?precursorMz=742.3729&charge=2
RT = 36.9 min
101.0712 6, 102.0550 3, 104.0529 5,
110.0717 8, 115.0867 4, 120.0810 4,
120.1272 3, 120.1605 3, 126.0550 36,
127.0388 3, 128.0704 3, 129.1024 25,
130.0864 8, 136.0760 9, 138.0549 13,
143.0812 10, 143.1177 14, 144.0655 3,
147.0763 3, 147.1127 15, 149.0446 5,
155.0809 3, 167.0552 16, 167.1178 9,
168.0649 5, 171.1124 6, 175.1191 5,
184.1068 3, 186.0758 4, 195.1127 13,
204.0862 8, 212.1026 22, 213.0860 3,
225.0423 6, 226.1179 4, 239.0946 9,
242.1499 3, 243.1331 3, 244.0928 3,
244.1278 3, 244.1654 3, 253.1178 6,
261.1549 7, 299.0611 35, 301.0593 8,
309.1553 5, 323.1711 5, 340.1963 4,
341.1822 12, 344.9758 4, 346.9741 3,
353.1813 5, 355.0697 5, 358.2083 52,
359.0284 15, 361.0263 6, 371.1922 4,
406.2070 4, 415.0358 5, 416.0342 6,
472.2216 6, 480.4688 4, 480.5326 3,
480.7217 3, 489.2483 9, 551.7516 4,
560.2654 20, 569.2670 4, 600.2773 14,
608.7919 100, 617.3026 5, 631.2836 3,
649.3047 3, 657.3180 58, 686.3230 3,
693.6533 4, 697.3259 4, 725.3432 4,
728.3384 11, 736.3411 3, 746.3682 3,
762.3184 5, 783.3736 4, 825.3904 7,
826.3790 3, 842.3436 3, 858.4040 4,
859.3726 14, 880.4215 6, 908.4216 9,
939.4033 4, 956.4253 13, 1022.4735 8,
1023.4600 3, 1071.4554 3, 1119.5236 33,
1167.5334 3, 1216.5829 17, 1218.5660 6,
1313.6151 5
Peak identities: y10++ at 608.7919, y11++ at 657.3180, y3 at 358.2083, y9 at 1119.5236, y1-H2O at 129.1024, int. PN at 212.1026, y9++ at 560.2654, y10 at 1216.5829, y1 at 147.1127, a2 at 143.1177, y5-NH3 at 600.2773, int. PP at 195.1127, y3-NH3 at 341.1822, y6-NH3 at 728.3384, imm Y at 136.0760, y7 at 908.4216, y4 at 489.2483, int. PP-CO at 167.1178, y8 at 1022.4735, y1-NH3 at 130.0864, y2 at 261.1549, y4-NH3 at 472.2216, imm Q at 101.0712, b2 at 171.1124, imm M at 104.0529, int. PNYQQM at 762.3184, int. PPN at 309.1553, y5 at 617.3026, int. PPPN at 406.2070, int. PPPNY at 569.2670, int. PPPNYQ at 697.3259, y9-NH3++ at 551.7516, y3-H2O at 340.1963, y2-NH3 at 244.1278, int. PN-CO at 184.1068, int. PNYQQ at 631.2836
Proposed peptide: AVPPPNYQQMPNK
How sure: 99%
Lower-ranked matches: n/a
Elemental formula: C66H102N18O19S
Calculated monoisotopic mass: 1482.7289 Da
Error: +1.6 ppm
Cleavages seen: 10 of 12
Observed mass: 1482.731 Da
Specificity: one end was not made by the enzyme

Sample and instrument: The biological source of the sample is Drosophila melanogaster. Proteins were cut into peptides with trypsin. Instrument = Q Exactive; fragmentation = HCD.